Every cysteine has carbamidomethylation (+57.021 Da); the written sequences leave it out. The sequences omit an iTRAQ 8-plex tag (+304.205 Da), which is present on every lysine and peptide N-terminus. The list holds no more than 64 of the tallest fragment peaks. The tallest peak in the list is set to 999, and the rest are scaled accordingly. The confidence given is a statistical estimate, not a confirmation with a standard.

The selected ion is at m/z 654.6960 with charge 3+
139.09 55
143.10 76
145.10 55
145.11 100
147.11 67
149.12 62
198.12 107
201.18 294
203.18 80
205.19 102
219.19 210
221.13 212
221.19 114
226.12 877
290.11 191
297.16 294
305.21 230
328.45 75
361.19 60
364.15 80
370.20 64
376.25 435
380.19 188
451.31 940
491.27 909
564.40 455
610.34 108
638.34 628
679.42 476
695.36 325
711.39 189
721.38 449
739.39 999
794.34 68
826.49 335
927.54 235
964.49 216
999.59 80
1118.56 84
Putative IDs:
1) ADFTPQATFDIK, 99%
Modifications: only the fixed ones
Chemical formula: C76[13C]14H140N20[15N]2O26
Theoretical neutral mass: 1961.0720 Da
Mass error: -2.9 ppm
Matched intensity: 74%
Bonds covered: 10 of 11
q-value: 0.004
From protein: Pyruvate dehydrogenase E1 component subunit alpha (PDHA1, A0A142G5I5)
Residues: 31-42
Protein's organism: Ctenopharyngodon idella
Fragment matches:
139.09 55 n/a
143.10 76 n/a
145.10 55 n/a
145.11 100 n/a
147.11 67 n/a
149.12 62 n/a
198.12 107 internal PQ-CO
201.18 294 n/a
203.18 80 n/a
205.19 102 n/a
219.19 210 n/a
221.13 212 n/a
221.19 114 n/a
226.12 877 internal PQ
290.11 191 n/a
297.16 294 n/a
305.21 230 whole tag
328.45 75 n/a
361.19 60 n/a
364.15 80 internal DFT
370.20 64 n/a
376.25 435 b1
380.19 188 n/a
451.31 940 y1
491.27 909 b2
564.40 455 y2
610.34 108 a3
638.34 628 b3
679.42 476 y3
695.36 325 n/a
711.39 189 a4
721.38 449 b4-H2O
739.39 999 b4
794.34 68 n/a
826.49 335 y4
927.54 235 y5
964.49 216 b6
999.59 80 n/a
1118.56 84 b8-H2O

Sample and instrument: The sample was sourced from Ctenopharyngodon idella. The digest was prepared with trypsin. For these measurements the instrument was Q Exactive.